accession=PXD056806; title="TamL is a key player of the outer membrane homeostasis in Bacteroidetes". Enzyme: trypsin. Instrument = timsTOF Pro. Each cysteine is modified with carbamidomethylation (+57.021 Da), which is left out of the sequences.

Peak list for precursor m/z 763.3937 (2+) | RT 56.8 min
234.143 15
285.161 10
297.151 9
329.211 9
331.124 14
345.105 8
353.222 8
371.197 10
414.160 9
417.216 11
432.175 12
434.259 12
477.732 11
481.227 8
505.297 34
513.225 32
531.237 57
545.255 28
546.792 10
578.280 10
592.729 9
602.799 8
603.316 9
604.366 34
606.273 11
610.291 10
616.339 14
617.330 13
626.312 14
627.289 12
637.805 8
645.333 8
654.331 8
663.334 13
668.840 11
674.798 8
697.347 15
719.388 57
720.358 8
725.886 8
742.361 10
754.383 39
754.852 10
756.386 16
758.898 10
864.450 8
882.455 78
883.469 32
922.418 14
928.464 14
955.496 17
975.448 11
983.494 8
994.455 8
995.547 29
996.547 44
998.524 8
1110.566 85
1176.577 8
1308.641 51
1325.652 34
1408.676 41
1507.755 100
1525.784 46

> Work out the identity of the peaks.
  234.143 y(2)
  297.151 b(3)-H2O
  331.124 internal NTD
  432.175 internal TNTD
  434.259 y(4)
  505.297 y(5)
  513.225 b(5)-H2O
  531.237 b(5)
  546.792 y(10)-H2O++
  604.366 y(6)
  626.312 b(6)-H2O
  627.289 b(6)-NH3
  654.331 y(12)-H2O++
  663.334 y(12)++
  719.388 y(7)
  754.383 precursor-H2O++
  864.450 y(8)-H2O
  882.455 y(8)
  922.418 b(8)
  995.547 y(9)
  1110.566 y(10)
  1308.641 y(12)-NH3
  1325.652 y(12)
  1408.676 y(13)-H2O

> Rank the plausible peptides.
{"VTNTDLYDVASISK": 0.99}

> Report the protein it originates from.
beta-N-acetylhexosaminidase (BKM63_00045, A0A1J7CVK0), residues 660 to 673; number of other genes with the same peptide: 1.

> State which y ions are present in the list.
y2, y4, y5, y6, y7, y8, y9, y10 and y12.